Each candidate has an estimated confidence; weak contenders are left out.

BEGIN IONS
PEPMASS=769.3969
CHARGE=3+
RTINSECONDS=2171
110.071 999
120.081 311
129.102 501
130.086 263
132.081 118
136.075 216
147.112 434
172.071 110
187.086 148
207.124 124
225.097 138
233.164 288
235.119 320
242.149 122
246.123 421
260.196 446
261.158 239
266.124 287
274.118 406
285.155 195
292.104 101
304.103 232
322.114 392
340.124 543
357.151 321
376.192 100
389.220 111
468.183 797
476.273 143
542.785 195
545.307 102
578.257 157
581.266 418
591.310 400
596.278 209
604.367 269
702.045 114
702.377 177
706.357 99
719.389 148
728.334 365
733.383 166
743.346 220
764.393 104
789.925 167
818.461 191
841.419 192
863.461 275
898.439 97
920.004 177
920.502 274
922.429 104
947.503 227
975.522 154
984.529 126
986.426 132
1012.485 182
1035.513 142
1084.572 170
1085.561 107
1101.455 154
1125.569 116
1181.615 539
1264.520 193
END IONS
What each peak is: 147.112: y1+ +K; 260.196: y2+ +L; 476.273: y4+ +SE; 604.367: y5+ +K; 719.389: y6+ +D; 818.461: y7+ +V; 947.503: y8+ +E; 542.785: y9++ +H; 1181.615: y10+ +P; 591.310: y10++; 733.383: y13++ +GNL; 789.925: y14++ +I; 863.461: y15++ +F; 920.004: y16++ +L; 702.045: y18+++ +HQ; 340.124: b3+ +DSH; 468.183: b4+ +Q; 581.266: b5+ +L; 728.334: b6+ +F; 841.419: b7+ +I; 898.439: b8+ +G; 1012.485: b9+ +N; 1125.569: b10+ +L; 129.102: y1-H2O+; 130.086: y1-NH3+; 975.522: y17-NH3++; 322.114: b3-H2O+; 172.071: internal GN; 207.124: internal PH-CO; 225.097: internal SH; 233.164: internal LF-CO; 235.119: internal PH; 242.149: internal QL; 261.158: internal LF; 266.124: internal HQ; 285.155: internal IGN; 389.220: internal QLF; 578.257: internal PHEVD; 110.071: H immonium; 120.081: F immonium; 702.377: y18+++ 13C; 920.502: y16++ 13C
Hits:
- DSHQLFIGNLPHEVDKSELK [very strong]
Chemical formula: C102H160N28O33; Explained intensity: 75%; Cleavages seen: 17 of 19; Precursor neutral mass: 2305.169 Da; Order not shown by the fragments: D1-S2, S17-E18

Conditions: The sample comes from Homo sapiens. The sample: run type: fraction series; strain: MHCC97H; material: cells; health: hepatocellular carcinoma; method: Q Exactive, data-dependent LC-MS/MS. How were the ions fragmented? By HCD.